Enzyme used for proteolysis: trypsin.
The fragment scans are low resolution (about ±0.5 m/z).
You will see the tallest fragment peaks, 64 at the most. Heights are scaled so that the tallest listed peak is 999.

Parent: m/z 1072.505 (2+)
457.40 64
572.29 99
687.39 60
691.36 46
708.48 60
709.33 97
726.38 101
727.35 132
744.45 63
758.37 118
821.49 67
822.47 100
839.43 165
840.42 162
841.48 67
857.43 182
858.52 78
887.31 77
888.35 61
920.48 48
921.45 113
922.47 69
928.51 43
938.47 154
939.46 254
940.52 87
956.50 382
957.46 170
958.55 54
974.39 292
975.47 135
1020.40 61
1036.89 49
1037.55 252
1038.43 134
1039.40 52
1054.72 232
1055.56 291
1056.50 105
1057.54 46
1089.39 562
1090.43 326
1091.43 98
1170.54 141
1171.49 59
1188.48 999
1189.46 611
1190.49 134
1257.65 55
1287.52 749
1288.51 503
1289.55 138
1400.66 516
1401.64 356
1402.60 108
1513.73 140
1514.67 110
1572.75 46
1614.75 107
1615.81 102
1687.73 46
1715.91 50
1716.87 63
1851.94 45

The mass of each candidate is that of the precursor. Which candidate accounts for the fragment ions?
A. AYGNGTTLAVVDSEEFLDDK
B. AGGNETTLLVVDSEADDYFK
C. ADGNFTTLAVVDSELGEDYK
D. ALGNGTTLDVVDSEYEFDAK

Option: B; peptide: AGGNETTLLVVDSEADDYFK. Matched b and y ions per candidate: 2 for A, 23 for B, 4 for C and 2 for D.

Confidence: 0.99
Fragment annotation: y10 1188.48; y11 1287.52; y10 isotope 1189.46; y9 1089.39; y12 1400.66; y11 isotope 1288.51; b10 956.50; y12 isotope 1401.64; y9 isotope 1090.43; y8 974.39; b11 1055.56; b10-NH3 939.46; b11-H2O 1037.55; b9 857.43; b10 isotope 957.46; b9-H2O 839.43; b10-H2O 938.47; b12 1170.54; y13 1513.73; y8 isotope 975.47; b11-H2O isotope 1038.43; b8-NH3 727.35; y6 758.37; y13 isotope 1514.67; y14 1614.75; b11 isotope 1056.50; y14 isotope 1615.81; b8-H2O 726.38; y4 572.29; b10-NH3 isotope 940.52; y7 887.31; y3 457.40; b8 744.45; y15 isotope 1716.87; y5 687.39; b13 1257.65; y15 1715.91; y19²⁺ 1036.89; b16 1572.75; b17 1687.73; a10 928.51